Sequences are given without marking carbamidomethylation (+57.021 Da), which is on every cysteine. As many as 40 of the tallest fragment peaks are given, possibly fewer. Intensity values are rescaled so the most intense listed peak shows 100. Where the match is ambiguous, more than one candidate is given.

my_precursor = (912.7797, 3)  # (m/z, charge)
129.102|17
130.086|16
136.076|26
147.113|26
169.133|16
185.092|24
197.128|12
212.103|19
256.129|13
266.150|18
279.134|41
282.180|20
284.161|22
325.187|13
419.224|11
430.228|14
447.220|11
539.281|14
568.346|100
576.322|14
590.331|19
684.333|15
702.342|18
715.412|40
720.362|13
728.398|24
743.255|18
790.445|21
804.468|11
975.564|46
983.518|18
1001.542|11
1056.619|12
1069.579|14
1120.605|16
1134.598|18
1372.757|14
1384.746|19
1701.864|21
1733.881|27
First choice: ECHK[+27.9949]CPAPNLEGGPSVFIFPPNIK
Conf.: unlikely
Also possible: [+27.9949]-ECHKCPAPNLEGGPSVFIFPPNIK - unlikely
The peaks do not settle the modification site.
Fragment ions, taking the likeliest candidate: y1+ +K 147.113, y5+ 568.346, y6+ +F 715.412, y8+ +FI 975.564, y13+ 1372.757, b5+ 743.255, y1-H2O+ 129.102, y1-NH3+ 130.086, int GGP 212.103, int PAP 266.150, int PSV 284.161, int PNL 325.187

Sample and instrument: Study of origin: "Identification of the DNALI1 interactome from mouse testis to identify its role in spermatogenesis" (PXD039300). The sample is from Mus musculus. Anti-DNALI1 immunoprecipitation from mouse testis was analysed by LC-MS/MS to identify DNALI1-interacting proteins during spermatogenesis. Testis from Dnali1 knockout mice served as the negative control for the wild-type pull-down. Recorded for this sample: material: testis; genotype: wild type; treatment: anti-DNALI1 immunoprecipitation; extract: anti-DNALI1 immunoprecipitate; method: Orbitrap Fusion HCD DDA. Digestion was done with trypsin. Processing: isotope clusters collapsed and converted to charge 1; other peaks left as measured.